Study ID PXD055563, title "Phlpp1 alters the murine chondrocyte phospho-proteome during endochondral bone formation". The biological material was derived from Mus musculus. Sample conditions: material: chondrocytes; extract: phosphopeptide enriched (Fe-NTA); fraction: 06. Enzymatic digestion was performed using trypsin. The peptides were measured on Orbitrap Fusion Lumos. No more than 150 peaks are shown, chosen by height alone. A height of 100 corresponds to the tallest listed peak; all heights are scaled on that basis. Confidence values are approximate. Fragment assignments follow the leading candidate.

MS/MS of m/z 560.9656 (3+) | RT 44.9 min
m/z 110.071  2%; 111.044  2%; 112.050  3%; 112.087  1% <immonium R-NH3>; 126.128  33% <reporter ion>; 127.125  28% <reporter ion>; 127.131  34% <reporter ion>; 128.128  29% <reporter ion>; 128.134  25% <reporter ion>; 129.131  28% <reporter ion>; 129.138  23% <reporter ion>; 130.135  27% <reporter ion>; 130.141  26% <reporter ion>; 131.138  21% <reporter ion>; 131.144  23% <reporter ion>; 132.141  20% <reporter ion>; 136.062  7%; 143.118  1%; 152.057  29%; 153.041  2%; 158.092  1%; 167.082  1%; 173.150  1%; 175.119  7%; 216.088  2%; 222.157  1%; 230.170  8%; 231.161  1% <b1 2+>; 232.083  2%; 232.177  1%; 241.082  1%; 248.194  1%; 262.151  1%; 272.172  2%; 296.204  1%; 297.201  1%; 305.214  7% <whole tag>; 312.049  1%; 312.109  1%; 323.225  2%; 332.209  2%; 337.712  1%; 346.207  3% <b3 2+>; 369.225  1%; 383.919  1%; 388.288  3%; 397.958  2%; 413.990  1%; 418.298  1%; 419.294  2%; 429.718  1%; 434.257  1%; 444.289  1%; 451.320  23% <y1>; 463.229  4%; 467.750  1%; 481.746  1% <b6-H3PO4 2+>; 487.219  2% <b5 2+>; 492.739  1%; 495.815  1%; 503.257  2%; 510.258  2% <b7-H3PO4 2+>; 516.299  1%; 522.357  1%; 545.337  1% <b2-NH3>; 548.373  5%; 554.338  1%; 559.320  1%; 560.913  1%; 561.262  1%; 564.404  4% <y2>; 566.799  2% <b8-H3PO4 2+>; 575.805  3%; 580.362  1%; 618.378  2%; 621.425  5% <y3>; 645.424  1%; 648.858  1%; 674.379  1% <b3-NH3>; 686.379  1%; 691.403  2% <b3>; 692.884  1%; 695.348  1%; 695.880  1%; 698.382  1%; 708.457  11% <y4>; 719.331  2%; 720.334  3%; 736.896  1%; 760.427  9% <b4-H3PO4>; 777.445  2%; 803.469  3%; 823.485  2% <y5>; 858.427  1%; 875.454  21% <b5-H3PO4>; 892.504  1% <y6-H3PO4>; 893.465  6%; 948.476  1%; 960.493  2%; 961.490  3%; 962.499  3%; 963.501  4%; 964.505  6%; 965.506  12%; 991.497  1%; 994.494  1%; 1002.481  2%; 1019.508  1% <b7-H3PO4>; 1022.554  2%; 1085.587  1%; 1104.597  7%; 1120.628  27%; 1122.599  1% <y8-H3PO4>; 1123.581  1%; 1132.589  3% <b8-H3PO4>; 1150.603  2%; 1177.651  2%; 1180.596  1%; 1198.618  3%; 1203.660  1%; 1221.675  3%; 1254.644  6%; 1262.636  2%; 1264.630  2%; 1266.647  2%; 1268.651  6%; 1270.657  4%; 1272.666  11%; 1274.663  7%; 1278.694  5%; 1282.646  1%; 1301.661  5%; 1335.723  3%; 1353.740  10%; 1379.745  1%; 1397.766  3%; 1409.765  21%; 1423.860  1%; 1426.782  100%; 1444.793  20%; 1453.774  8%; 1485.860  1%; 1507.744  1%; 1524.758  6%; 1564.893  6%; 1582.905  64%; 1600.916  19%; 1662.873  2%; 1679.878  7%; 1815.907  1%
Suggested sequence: (tmtpro)-RTES(ph)DSGLK(tmtpro)
Probability correct: 0.99
Close rivals: nothing close
Modifications: a TMTpro tag on the N-terminus, phosphorylation on S4 and a TMTpro tag on K9; Molecular formula: C55[13C]14H120N15[15N]4O26P; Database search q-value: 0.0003; Taxon: Mus musculus; Measured neutral mass: 1679.875 Da